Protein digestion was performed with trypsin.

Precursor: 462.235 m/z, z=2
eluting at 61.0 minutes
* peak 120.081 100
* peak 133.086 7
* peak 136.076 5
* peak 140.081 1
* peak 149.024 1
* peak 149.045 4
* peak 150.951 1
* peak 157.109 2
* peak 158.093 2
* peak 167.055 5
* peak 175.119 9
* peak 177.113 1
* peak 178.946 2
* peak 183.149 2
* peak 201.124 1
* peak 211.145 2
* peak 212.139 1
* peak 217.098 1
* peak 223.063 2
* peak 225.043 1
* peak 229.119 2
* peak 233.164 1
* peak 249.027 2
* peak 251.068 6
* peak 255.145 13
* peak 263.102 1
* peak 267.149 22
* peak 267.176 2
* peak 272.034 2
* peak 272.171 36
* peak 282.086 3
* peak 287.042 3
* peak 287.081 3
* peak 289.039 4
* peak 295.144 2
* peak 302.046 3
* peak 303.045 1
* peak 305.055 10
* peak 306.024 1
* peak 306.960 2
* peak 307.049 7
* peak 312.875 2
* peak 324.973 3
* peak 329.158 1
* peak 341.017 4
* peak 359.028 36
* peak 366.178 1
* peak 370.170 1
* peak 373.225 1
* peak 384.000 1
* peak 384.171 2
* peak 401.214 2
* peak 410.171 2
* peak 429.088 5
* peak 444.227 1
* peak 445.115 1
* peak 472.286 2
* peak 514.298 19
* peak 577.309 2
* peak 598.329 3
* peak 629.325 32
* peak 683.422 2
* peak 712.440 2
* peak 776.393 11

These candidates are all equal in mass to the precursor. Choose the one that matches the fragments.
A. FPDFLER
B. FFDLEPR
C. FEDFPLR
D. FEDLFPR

Option: B; peptide: FFDLEPR. The number of matched b and y ions is 2 for A, 8 for B, 2 for C and 3 for D.

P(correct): 99%
Assignments:
120.08: immonium F
157.11: y(1)-H2O
158.09: y(1)-NH3
175.12: y(1)
201.12: internal-DL-CO
229.12: internal-DL
255.15: y(2)-NH3
263.10: internal-FD
267.15: a(2)
272.17: y(2)
295.14: b(2)
401.21: y(3)
410.17: b(3)
514.30: y(4)
629.33: y(5)
776.39: y(6)